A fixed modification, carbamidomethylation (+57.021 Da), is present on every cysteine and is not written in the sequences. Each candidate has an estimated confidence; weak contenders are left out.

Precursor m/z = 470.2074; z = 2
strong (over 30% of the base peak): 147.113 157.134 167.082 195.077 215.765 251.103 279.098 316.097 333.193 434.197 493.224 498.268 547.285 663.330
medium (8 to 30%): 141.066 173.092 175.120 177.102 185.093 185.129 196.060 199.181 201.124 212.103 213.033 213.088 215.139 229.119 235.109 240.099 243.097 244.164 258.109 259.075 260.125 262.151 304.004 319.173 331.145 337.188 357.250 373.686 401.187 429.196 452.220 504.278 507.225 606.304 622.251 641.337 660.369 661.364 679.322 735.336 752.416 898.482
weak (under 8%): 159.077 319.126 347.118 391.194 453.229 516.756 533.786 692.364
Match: EM[+15.9949]GLCWK (99%)
Mods: oxidation on M2; Monoisotopic mass: 938.3990 Da; Backbone bonds with an ion: 5 of 6; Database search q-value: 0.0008; Neutral mass: 938.400 Da
Peak labels:
147.113	y1
213.088	b2-CH4SO
259.075	b2-H2O
316.097	b3-H2O
331.145	GLC internal
333.193	y2
493.224	y3
606.304	y4
663.330	y5
Probable co-eluting peptide: DYLIDGSR/2 at m/z 469.73, with y1 175.120, y2 262.151, b2 279.098, y3 319.173, y4 434.197, y5 547.285, y6 660.369

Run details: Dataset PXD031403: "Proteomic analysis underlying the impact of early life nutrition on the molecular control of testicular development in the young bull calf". The sample was obtained from Bos taurus. Experimental condition: material: testes parenchyma. Digestion enzyme: trypsin. Setup: Q Exactive, HCD.